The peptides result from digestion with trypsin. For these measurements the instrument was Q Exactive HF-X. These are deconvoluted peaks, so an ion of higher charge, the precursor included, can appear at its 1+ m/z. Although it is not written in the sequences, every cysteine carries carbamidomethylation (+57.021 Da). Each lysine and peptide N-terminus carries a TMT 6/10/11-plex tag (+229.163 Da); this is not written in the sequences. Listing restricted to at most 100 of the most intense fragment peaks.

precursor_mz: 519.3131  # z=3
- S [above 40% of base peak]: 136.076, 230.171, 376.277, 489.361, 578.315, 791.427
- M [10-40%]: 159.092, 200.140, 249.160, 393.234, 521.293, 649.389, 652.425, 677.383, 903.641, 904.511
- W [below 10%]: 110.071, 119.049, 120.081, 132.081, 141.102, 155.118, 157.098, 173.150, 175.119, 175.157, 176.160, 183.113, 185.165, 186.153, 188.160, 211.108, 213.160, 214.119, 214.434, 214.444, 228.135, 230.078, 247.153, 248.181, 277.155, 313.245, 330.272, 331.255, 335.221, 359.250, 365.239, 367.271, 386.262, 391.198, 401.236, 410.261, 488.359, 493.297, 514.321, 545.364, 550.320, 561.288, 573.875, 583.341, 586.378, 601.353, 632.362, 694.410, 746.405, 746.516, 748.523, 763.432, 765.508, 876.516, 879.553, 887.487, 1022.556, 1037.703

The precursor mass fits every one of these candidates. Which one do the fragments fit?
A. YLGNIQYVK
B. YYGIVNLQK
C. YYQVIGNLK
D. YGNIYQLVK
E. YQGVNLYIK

The answer is E.

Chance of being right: 99%
Fragment assignments: Imm-Y = 136.08; internal-GV = 157.10; internal-NL-CO = 200.14; internal-VN = 214.12; internal-NL = 228.14; cleaved tag = 230.17; internal-LY-CO = 249.16; internal-LY = 277.16; y1-NH3 = 359.25; a1 = 365.24; y1 = 376.28; internal-NLY = 391.20; b1 = 393.23; y2 = 489.36; a2 = 493.30; b2 = 521.29; a3 = 550.32; b3-NH3 = 561.29; b3 = 578.32; a4 = 649.39; y3 = 652.43; b4 = 677.38; a5 = 763.43; y4 = 765.51; b5 = 791.43; a6 = 876.52; y5 = 879.55; b6-NH3 = 887.49; b6 = 904.51